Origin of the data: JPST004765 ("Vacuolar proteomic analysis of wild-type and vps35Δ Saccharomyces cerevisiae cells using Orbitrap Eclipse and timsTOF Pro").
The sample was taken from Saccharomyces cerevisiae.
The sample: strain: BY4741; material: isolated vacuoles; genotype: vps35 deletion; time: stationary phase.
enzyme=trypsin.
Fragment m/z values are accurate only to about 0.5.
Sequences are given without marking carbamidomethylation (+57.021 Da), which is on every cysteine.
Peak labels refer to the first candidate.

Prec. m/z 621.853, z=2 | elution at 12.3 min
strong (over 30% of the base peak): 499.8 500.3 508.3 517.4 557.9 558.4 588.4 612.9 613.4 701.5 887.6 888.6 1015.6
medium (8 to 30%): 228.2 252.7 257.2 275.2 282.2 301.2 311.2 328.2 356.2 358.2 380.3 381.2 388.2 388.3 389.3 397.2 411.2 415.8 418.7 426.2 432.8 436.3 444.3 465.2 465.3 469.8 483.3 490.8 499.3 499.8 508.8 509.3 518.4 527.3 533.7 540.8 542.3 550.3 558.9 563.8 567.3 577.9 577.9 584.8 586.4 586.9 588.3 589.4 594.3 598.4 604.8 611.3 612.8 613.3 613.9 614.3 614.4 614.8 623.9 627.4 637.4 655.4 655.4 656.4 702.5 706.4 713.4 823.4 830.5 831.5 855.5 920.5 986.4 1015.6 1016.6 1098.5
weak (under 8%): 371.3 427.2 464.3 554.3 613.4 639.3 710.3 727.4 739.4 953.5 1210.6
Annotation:
- 228.2: b3
- 257.2: y2-H2O
- 275.2: y2
- 328.2: a4
- 356.2: b4
- 371.3: y3-NH3
- 388.3: y3
- 389.3: y3 isotope
- 415.8: y7++
- 444.3: y8++
- 499.3: y4-H2O or y9-H2O++
- 500.3: y4-NH3
- 508.3: y9++
- 517.4: y4
- 518.4: y4 isotope
- 542.3: b6
- 557.9: y10++
- 586.4: y11++
- 588.4: y5
- 589.4: y5 isotope
- 612.9: prec-H2O++
- 637.4: b7-H2O
- 655.4: b7
- 701.5: y6
- 702.5: y6 isotope
- 830.5: y7
- 855.5: b9
- 887.6: y8
- 888.6: y8 isotope
- 1015.6: y9
- 1016.6: y9 isotope
Candidates:
1. AGVQGELAEIKK, probability 0.99
Monoisotopic mass: 1241.6980 Da; Intensity explained: 52%; Bond coverage: 10 of 11; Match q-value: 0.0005; Protein match: V-type proton ATPase subunit G (VMA10, P48836); Measured neutral mass: 1241.691 Da; Cleavage: one end was not made by the enzyme; Order not fixed by the main ion series: none